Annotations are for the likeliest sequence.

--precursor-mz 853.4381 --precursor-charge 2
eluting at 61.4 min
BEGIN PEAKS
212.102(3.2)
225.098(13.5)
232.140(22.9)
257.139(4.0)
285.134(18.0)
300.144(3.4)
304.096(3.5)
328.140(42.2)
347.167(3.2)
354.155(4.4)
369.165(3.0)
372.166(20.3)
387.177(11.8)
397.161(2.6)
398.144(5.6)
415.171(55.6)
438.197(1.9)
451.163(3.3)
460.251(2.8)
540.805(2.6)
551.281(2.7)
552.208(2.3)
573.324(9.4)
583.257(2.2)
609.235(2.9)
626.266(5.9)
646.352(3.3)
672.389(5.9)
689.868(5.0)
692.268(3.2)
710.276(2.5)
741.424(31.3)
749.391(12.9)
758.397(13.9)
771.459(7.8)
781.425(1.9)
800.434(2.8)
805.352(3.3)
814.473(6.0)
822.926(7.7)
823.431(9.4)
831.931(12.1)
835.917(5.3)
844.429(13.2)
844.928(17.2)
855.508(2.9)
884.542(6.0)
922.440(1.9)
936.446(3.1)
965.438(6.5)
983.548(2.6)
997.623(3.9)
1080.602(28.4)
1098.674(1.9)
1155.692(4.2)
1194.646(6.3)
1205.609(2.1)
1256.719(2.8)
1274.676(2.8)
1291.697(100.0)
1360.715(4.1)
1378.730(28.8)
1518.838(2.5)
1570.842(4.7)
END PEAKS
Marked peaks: 232.14 [y2 +GR], 347.17 [y3 +D], 460.25 [y4 +L], 741.42 [y7 +PAL], 983.55 [y9 +EI], 1080.60 [y10 +P], 540.81 [y10^2+], 1194.65 [y11 +N], 1291.70 [y12 +P], 646.35 [y12^2+], 1378.73 [y13 +S], 689.87 [y13^2+], 758.40 [y14^2+ +H], 328.14 [b2 +[+43.0058]-FH], 415.17 [b3 +S], 626.27 [b5 +PN], 965.44 [b8 +PEI], 1274.68 [y12-NH3], 1360.72 [y13-H2O], 749.39 [y14-H2O^2+], 397.16 [b3-H2O], 609.24 [b5-NH3], 300.14 [a2], 387.18 [a3], 844.43 [precursor-H2O^2+], 844.93 [precursor-NH3^2+], 212.10 [int(PN)], 225.10 [int(HS)], 438.20 [int(PNPE)], 551.28 [int(PNPEI)]
Likeliest peptide: [+43.0058]-FHSPNPEIPALLDGR
Confidence: high
Formula: C76H116N22O23 | Calculated mass: 1704.8584 Da | Precursor error: +1.9 ppm | Backbone bonds with an ion: 10 of 14 | Observed mass: 1704.862 Da | Order not fixed by the main ion series: E7-I8, P9-L11, G14-R15

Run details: The sample originates from Homo sapiens. The sample: strain: BT-474; material: cultured breast cancer cells; extract: full proteome, hydrophilic strong anion exchange fractionation; fraction: 9. How were the ions fragmented? By HCD.